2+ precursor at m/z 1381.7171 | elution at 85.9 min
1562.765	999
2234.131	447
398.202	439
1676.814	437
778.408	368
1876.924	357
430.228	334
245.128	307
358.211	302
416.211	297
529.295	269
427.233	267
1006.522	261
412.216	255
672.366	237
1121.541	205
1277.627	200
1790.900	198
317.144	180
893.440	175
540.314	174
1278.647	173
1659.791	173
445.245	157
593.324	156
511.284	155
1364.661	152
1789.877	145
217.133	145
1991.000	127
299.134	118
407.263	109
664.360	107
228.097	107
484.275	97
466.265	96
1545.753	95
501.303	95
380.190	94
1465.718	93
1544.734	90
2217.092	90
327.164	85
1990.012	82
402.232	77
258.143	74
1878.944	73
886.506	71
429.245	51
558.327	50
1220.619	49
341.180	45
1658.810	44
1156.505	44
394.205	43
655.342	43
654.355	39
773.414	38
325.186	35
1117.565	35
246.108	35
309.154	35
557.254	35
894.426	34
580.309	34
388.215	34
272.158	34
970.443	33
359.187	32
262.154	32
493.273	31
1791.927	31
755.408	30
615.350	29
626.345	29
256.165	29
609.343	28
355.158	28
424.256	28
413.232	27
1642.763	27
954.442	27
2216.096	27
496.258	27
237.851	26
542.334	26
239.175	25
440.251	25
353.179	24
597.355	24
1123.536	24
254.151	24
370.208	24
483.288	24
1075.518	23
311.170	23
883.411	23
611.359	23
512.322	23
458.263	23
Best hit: AVSSALPFLSINPTSGVDLDNAGEFLK
Reliability: 0.99
Not ruled out: none
Molecular formula: C124H196N30O41; Theoretical neutral mass: 2761.4174 Da; Bonds covered: 20 of 26; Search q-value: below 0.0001; Protein: 2-dehydro-3-deoxy-phosphogluconate aldolase (PTTT1_LOCUS46419, A0A8J9XBQ2); Neutral mass: 2761.420 Da
Peak annotations: {"217.133": "int(PF-CO)", "228.097": "int(SSA-H2O)", "245.128": "int(PF)", "246.108": "int(SSA)", "254.151": "int(SAL-H2O)", "258.143": "b3", "272.158": "int(SAL)", "325.186": "int(INP)", "327.164": "b4-H2O", "358.211": "int(LPF)", "388.215": "a5", "398.202": "b5-H2O", "407.263": "y3", "412.216": "int(SINP)", "416.211": "b5", "429.245": "int(ALPF)", "445.245": "int(PFLS)", "501.303": "a6", "511.284": "b6-H2O", "529.295": "b6", "557.254": "int(PTSGVD)", "558.327": "int(PFLSI)", "593.324": "y5", "626.345": "b7", "664.360": "y6", "672.366": "int(PFLSIN)", "755.408": "b8-H2O", "773.414": "b8", "778.408": "y7", "886.506": "b9", "893.440": "y8", "1006.522": "y9", "1117.565": "y21²⁺", "1121.541": "y10", "1220.619": "y11", "1277.627": "y12", "1364.661": "y13", "1465.718": "y14", "1544.734": "y15-H2O", "1545.753": "y15-NH3", "1562.765": "y15", "1658.810": "y16-H2O", "1659.791": "y16-NH3", "1676.814": "y16", "1789.877": "y17", "1876.924": "y18", "1990.012": "y19", "1991.000": "y19 isotope", "2216.096": "y21-H2O", "2217.092": "y21-NH3", "2234.131": "y21"}

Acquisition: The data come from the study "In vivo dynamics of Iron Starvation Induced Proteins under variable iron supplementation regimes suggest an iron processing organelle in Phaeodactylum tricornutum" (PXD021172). Organism(s): Phaeodactylum tricornutum. The proteins were cleaved with trypsin. Instrument | Q Exactive Plus.